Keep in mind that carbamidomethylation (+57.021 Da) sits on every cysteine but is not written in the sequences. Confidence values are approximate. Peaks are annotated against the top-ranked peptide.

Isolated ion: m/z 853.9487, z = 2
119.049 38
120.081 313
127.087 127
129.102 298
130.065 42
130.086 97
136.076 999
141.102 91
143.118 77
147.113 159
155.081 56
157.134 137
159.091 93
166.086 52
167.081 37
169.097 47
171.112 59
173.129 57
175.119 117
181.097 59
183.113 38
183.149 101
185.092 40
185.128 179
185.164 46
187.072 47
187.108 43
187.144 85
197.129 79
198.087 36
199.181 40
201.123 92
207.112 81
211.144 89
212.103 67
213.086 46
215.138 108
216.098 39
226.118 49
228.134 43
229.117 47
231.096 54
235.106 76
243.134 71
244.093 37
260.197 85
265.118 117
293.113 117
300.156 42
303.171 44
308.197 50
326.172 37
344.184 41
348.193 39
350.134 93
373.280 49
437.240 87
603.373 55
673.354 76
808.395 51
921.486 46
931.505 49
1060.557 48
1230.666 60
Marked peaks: 129.10 y(1)-H2O, 130.09 y(1)-NH3, 136.08 imm(Y), 147.11 y(1), 157.13 a(2), 185.13 b(2), 260.20 y(2), 300.16 int EGL, 326.17 int TEI-H2O, 344.18 int TEI, 348.19 b(3), 350.13 int YEG, 373.28 y(3), 603.37 y(5), 931.51 y(8), 1060.56 y(9), 1230.67 y(11)
Interpretation: LAYEGLENDVTEILK
P(correct): 99%
Mods: none
Elemental formula: C76H123N17O27
Calculated mass: 1705.8774 Da
Precursor mass error: +3.2 ppm
Bonds covered: 9 of 14
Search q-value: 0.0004
Order taken from the database: L1-A2, G5-L6, N8-V10, T11-E12

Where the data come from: Proteolysis was carried out with trypsin. Which fragmentation method? HCD.